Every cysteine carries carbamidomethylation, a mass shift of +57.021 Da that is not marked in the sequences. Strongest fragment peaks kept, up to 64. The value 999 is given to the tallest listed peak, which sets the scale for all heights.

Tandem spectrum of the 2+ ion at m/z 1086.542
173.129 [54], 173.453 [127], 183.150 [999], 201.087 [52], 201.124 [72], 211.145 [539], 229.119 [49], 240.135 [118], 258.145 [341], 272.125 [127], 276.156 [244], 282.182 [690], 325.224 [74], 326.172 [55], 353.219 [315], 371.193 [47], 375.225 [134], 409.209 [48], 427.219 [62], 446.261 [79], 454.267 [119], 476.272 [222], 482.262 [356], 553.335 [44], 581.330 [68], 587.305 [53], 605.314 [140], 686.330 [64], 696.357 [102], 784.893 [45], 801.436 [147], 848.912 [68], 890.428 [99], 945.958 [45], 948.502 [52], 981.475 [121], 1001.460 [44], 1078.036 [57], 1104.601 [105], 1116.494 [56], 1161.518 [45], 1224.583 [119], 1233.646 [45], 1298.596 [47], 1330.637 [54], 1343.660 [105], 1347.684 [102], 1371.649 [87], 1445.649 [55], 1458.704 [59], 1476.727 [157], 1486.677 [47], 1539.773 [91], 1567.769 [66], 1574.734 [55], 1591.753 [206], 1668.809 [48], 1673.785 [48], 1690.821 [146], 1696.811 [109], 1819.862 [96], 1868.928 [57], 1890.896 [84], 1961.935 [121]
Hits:
1. PIAAEVDENERFPVETVEK (0.99)
Modifications: none | Share of listed intensity explained: 89% | Protein: Acyl-CoA dehydrogenase, C-terminal domain protein (bcd2, D5RDU9) | Protein positions: 26-44 | Observed mass: 2171.069 Da
Marked peaks: y2 = 276.156, y3 = 375.225, y4 = 476.272, y5 = 605.314, y7 = 801.436, y8 = 948.502, y9 = 1104.601, y10 = 1233.646, y11 = 1347.684, y12 = 1476.727, y13 = 1591.753, y14 = 1690.821, y15 = 1819.862, y16 = 1890.896, y16(2+) = 945.958, y17 = 1961.935, y17(2+) = 981.475, b2 = 211.145, b3 = 282.182, b4 = 353.219, b5 = 482.262, b6 = 581.330, b7 = 696.357, b11 = 1224.583, b12 = 1371.649, b12(2+) = 686.330, b14 = 1567.769, b15 = 1696.811, b15(2+) = 848.912, y2-18 = 258.145, y5-18 = 587.305, y12-18 = 1458.704, y13-17 = 1574.734, y14-17 = 1673.785, b16-18(2+) = 890.428, a2 = 183.150, a4 = 325.224, a5 = 454.267, a6 = 553.335, a12 = 1343.660, a14 = 1539.773, precursor-17(2+) = 1078.036, int(TV-28) = 173.129, int(AE) = 201.087, int(TV) = 201.124, int(EV) = 229.119, int(AAE) = 272.125, int(PVE) = 326.172, int(AAEV) = 371.193, int(PVET) = 427.219

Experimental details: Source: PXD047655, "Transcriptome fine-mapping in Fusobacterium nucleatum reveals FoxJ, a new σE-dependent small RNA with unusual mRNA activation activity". organism=Fusobacterium nucleatum subsp. nucleatum ATCC 23726. Sample details: strain: ATCC 23726; material: cells; genome: NZ_CP028109.1. Peptides were generated by digestion with trypsin. Instrument = Orbitrap Fusion; fragmentation = HCD.